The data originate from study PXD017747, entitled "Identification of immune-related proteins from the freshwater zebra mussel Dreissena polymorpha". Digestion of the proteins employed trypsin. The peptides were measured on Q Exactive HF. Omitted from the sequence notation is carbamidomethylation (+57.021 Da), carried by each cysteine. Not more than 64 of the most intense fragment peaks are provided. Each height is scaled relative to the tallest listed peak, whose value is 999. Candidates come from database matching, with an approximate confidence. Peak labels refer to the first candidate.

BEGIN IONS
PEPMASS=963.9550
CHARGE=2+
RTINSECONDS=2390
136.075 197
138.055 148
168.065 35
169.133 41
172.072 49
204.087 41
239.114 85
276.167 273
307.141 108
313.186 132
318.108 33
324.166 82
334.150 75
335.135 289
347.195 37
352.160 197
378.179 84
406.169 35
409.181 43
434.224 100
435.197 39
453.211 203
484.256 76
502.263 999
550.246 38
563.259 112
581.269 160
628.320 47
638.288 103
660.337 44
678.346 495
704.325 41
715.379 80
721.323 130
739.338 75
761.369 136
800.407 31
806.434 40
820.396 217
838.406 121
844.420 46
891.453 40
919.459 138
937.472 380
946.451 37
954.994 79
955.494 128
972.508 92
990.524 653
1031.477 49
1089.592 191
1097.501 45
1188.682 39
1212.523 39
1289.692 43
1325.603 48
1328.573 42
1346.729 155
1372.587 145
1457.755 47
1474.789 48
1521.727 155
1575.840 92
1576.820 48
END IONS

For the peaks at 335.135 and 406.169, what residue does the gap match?
That is a gap of 71.034, so it matches alanine (A) (residue mass 71.037).

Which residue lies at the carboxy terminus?
Lysine (K).

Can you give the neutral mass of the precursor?
1925.895 Da, from (m/z − 1.00728) × 2.

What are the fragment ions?
937.472 is y8, 335.135 is b3, 136.075 is immonium Y, 1521.727 is y13, 919.459 is y8-H2O, 761.369 is y13++, 307.141 is y2, 378.179 is y3, 715.379 is b7, 172.072 is b2, 1325.603 is y11, 628.320 is y5, 1097.501 is y9, 704.325 is y12-NH3++, 1212.523 is y10, 406.169 is b4, 318.108 is b3-NH3, 800.407 is y7

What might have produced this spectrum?
NGYAPVLDCHTAHIACK (99%)

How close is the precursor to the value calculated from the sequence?
Expected m/z 963.9511; deviation +4.1 ppm.